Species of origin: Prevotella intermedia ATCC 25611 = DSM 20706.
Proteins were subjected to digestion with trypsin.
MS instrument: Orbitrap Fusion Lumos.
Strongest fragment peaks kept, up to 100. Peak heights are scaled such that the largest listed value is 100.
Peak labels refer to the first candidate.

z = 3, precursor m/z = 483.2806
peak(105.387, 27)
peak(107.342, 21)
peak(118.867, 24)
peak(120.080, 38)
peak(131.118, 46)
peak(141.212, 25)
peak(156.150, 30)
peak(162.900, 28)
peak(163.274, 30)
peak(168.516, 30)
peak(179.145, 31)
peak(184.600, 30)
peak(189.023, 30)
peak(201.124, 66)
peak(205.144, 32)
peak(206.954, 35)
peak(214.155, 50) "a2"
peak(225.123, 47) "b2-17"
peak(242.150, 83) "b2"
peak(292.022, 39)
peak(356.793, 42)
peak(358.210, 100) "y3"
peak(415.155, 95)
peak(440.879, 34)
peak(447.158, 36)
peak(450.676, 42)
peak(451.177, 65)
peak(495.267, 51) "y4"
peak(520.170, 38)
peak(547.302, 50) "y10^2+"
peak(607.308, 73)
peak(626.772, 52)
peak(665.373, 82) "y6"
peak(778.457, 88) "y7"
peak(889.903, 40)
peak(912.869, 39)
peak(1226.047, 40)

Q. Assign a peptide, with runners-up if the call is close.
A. IQISDLLGIHPNK - very strong, 99%

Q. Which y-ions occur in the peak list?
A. y3, y4, y6, y7 and y10.